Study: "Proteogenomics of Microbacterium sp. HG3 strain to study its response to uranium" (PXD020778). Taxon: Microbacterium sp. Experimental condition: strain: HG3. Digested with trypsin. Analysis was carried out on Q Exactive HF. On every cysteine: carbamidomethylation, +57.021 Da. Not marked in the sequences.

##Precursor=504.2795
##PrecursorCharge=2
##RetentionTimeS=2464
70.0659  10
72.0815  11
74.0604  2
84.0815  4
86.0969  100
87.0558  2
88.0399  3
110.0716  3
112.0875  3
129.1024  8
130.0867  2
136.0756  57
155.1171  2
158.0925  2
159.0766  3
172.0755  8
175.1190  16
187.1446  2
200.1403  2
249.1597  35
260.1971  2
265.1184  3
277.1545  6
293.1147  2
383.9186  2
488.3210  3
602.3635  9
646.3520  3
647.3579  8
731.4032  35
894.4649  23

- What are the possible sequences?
  IYENSLLR
ID confidence: 0.99

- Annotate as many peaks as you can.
  175.1190 y1 | 488.3210 y4 | 602.3635 y5 | 731.4032 y6 | 894.4649 y7 | 277.1545 b2 | 158.0925 y1-NH3 | 249.1597 a2 | 265.1184 internal-YE-CO | 293.1147 internal-YE | 86.0969 imm(L/I) | 87.0558 imm(N) | 112.0875 imm(R-NH3) | 136.0756 imm(Y)

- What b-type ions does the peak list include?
  b2.